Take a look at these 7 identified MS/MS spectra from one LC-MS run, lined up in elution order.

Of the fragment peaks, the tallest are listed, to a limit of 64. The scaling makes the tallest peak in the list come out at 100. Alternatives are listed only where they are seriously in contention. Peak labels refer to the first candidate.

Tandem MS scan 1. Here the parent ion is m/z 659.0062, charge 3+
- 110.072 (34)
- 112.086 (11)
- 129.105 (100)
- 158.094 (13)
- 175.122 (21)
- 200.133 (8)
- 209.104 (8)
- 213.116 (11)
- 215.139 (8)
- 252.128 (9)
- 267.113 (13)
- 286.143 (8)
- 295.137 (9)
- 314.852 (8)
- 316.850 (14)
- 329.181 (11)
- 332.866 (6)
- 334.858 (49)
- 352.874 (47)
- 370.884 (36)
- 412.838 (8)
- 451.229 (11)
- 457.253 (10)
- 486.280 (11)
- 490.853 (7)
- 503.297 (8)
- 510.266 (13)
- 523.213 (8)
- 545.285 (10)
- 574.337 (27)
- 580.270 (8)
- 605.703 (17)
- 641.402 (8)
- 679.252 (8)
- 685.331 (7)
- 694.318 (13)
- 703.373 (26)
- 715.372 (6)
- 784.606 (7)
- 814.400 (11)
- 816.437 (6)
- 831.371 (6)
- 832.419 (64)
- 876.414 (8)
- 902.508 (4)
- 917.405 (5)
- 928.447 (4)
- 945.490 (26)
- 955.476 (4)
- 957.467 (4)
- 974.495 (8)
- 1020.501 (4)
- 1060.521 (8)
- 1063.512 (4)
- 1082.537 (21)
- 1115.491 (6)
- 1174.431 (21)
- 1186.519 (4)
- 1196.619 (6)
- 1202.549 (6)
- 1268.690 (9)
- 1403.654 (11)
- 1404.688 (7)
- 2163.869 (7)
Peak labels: 175.12 y1 +R, 503.30 y4 +NTL, 574.34 y5 +A, 703.37 y6 +E, 832.42 y7 +E, 945.49 y8 +I, 1082.54 y9 +H, 1196.62 y10 +N, 1404.69 y12 +HA, 329.18 b3 +AKE, 158.09 y1-NH3, 814.40 y7-H2O, 876.41 b8-NH3, 451.23 IEHA internal, 110.07 imm H, 112.09 imm R-NH3
Shortlist:
* AKEIEHANHIEEANTLR - very strong
Mods: none
Mass error: +2.5 ppm
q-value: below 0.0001
Protein's organism: Corynebacterium glutamicum
Precursor neutral mass: 1973.997 Da

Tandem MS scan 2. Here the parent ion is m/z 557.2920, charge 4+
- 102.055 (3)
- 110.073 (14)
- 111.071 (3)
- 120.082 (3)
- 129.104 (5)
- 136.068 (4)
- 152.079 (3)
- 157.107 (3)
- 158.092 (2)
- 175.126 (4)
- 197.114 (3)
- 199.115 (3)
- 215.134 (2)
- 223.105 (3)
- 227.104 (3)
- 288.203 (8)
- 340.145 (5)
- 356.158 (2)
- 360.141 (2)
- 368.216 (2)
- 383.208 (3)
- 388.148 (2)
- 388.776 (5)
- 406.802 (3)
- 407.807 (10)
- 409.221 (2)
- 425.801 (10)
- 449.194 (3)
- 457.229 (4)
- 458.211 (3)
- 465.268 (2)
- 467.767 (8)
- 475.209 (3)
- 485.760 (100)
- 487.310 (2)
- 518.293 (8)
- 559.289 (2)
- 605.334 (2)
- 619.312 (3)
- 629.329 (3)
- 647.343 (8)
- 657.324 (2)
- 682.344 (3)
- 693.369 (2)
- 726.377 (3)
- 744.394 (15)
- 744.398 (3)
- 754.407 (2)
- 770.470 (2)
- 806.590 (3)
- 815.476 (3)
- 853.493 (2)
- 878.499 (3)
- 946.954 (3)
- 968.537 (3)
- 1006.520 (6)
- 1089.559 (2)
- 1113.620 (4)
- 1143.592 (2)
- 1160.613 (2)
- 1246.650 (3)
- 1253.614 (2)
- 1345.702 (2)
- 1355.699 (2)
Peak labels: 288.20 y2 +IR, 518.29 y4 +TE, 647.34 y5 +E, 744.39 y6 +P, 629.33 y11++, 693.37 y12++ +K, 158.09 y1-NH3, 726.38 y6-H2O, 619.31 b11-NH3++, 102.06 imm E, 110.07 imm H
Shortlist:
* HSYSPIRKDGLEVPETEIR - strong
Mods: none
Mass error: -2.3 ppm
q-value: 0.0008
Protein's organism: Corynebacterium glutamicum
Precursor neutral mass: 2225.139 Da

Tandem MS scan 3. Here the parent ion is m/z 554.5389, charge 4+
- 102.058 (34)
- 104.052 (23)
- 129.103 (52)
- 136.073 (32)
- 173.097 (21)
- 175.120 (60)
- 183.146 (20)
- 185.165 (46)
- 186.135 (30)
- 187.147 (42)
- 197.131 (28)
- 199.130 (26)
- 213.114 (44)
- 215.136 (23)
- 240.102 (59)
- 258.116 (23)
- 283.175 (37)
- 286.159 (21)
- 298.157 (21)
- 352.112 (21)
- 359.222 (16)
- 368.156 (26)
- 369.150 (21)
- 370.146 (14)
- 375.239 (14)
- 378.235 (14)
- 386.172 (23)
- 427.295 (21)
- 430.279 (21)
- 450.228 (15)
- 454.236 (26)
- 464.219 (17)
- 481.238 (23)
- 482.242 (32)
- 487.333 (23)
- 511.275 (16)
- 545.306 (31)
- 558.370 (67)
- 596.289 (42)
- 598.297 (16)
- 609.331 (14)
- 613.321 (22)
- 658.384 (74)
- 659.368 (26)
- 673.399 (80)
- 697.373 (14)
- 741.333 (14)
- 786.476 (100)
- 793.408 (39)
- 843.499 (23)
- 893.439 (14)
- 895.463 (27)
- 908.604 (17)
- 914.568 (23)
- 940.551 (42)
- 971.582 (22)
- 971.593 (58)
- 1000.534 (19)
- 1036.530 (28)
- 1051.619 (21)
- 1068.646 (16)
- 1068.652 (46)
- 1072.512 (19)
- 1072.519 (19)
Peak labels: 487.33 y4, 558.37 y5 +A, 673.40 y6 +D, 786.48 y7 +L, 914.57 y8 +K, 971.59 y9 +G, 1068.65 y10 +P, 386.17 b3 +QQE, 129.10 y1-H2O, 1051.62 y10-NH3, 240.10 b2-NH3, 368.16 b3-H2O, 481.24 b4-H2O, 741.33 b6-H2O, 283.18 PGK internal, 104.05 imm M
Shortlist:
* QQEIMETATDPGKLDAAIRK - strong
Mods: none
Mass error: -2.2 ppm
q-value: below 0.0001
Protein's organism: Corynebacterium glutamicum
Precursor neutral mass: 2214.126 Da

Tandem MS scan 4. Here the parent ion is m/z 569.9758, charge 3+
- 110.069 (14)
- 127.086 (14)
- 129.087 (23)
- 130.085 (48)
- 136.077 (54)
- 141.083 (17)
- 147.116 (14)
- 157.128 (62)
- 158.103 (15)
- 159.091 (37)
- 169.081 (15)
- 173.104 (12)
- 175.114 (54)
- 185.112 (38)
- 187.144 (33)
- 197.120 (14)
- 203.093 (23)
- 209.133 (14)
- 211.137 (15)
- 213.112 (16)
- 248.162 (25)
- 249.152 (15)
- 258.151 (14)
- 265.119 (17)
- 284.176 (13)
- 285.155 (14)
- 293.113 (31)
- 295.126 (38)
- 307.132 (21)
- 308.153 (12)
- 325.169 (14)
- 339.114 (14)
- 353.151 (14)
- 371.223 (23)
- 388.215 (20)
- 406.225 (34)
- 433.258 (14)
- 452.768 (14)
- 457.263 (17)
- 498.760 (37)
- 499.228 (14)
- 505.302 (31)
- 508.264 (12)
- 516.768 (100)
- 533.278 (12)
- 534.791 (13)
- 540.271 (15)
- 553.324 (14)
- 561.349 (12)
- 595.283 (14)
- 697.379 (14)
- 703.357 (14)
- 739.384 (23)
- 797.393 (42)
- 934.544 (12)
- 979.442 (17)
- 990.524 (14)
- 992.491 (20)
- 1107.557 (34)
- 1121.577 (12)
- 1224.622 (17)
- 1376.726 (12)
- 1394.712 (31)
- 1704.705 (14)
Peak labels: 406.23 y4, 797.39 y7 +YEV, 697.38 b8, 130.09 y1-NH3, 388.22 y4-H2O, 136.08 imm Y
Shortlist:
* AIAGPSTVTIYEVGTTK - strong
Mods: none
Mass error: -2.0 ppm
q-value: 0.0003
Protein's organism: Corynebacterium glutamicum
Precursor neutral mass: 1706.906 Da

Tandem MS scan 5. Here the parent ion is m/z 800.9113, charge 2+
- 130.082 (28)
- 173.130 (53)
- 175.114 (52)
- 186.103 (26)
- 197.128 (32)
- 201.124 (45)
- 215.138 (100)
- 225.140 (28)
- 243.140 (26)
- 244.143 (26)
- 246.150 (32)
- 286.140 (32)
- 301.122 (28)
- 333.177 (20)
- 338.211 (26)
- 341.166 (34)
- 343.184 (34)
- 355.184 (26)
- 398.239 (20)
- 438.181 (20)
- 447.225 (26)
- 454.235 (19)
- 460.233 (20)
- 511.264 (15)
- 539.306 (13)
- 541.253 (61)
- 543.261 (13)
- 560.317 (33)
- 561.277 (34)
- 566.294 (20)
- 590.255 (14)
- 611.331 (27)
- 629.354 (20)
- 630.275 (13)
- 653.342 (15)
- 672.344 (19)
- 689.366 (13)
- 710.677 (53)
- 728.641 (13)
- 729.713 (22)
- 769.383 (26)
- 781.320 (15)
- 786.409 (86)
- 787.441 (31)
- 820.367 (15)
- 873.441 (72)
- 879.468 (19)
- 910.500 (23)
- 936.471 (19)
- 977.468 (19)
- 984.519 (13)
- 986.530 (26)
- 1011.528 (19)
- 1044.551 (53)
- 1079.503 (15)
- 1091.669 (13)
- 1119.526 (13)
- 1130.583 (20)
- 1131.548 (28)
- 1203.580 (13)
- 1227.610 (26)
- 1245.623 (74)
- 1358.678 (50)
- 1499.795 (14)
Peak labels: 447.23 y4, 560.32 y5 +I, 689.37 y6 +E, 786.41 y7 +P, 873.44 y8 +S, 986.53 y9 +L, 1130.58 y11 +SG, 1245.62 y12 +D, 1358.68 y13 +L, 672.34 y6-NH3, 769.38 y7-NH3, 1227.61 y12-H2O, 338.21 b3-H2O, 215.14 a2
Shortlist:
* ELLDSGLSPEINSAR - very strong
Mods: none
Mass error: -1.5 ppm
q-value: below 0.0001
Protein's organism: Corynebacterium glutamicum
Precursor neutral mass: 1599.808 Da

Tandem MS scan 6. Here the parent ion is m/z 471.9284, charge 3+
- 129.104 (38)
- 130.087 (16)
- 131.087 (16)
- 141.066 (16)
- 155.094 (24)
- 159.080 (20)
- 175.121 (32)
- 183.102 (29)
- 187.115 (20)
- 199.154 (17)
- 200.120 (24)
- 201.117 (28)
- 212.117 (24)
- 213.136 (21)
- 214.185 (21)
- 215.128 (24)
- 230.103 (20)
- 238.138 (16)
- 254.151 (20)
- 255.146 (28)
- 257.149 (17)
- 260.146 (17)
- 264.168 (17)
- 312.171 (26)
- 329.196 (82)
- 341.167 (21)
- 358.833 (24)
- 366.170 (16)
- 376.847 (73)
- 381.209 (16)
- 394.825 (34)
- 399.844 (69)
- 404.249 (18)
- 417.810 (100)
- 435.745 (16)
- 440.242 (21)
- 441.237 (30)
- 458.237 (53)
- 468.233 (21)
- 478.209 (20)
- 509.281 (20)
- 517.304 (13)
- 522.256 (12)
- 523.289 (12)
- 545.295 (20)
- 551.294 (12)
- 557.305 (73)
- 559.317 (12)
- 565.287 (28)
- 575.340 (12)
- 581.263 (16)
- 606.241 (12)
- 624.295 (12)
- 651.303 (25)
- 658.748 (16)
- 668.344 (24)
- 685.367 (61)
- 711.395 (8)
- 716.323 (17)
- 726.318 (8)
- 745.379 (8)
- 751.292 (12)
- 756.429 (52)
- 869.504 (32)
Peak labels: 175.12 y1 +R, 329.20 y3 +GP, 458.24 y4 +E, 557.31 y5 +V, 685.37 y6 +Q, 545.30 b6, 255.15 y2-NH3, 312.17 y3-NH3, 668.34 y6-NH3, 141.07 b2-H2O, 517.30 a6
Shortlist:
* ASATTLLAQVEGPR - strong
Mods: none
Mass error: +0.7 ppm
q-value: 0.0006
Protein's organism: Corynebacterium glutamicum
Precursor neutral mass: 1412.763 Da

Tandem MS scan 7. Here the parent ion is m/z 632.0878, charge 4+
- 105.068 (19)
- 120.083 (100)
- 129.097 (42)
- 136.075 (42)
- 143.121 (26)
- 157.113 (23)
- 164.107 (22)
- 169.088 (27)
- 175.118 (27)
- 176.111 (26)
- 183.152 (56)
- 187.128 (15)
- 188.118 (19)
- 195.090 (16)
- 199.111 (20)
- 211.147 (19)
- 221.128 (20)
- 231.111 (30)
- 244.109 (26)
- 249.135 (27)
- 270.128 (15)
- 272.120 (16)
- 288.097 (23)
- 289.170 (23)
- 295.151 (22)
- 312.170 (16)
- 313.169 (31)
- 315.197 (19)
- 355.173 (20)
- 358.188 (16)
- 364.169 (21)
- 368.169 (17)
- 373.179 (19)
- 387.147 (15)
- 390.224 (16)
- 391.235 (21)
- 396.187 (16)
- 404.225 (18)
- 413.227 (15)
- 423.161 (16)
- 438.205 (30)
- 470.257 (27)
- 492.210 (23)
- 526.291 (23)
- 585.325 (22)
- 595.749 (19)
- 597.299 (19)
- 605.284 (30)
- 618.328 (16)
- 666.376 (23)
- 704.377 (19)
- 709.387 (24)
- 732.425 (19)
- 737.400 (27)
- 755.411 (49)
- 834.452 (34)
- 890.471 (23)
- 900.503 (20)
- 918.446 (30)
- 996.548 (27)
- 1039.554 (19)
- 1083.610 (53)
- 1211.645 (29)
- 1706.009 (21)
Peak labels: 175.12 y1 +R, 413.23 y3 +TH, 176.11 y4+++ +I, 755.41 y7 +GAT, 996.55 y9 +QI, 1083.61 y10 +S, 492.21 b5, 605.28 b6 +I, 295.15 y2-NH3, 737.40 y7-H2O, 231.11 b2-H2O, 221.13 a2, 387.15 VGDD internal, 120.08 imm F
Shortlist:
* FTDAGIPIVGDDIKSQIGATITHR - strong
Mods: none
Mass error: -2.6 ppm
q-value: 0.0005
Protein's organism: Corynebacterium glutamicum
Precursor neutral mass: 2524.322 Da

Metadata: Taxon: Corynebacterium glutamicum ATCC 13032. The study examines how the soil bacterium Corynebacterium glutamicum adjusts its proteome to iron limitation during growth in glucose minimal medium. Wild-type cells were grown with regular (36 µM) or low (1 µM) iron in biological triplicates, with technical replicates, and harvested in late exponential phase. They were analysed by shotgun nanoLC-MS/MS and SWATH-MS quantification. Conditions of this sample: strain: ATCC 13032; genotype: wild type; material: cells; medium: glucose minimal medium; time: late exponential phase; treatment: regular iron; dose: 36 µM iron. The digesting enzyme was trypsin. The instrument in this experiment was TripleTOF 6600.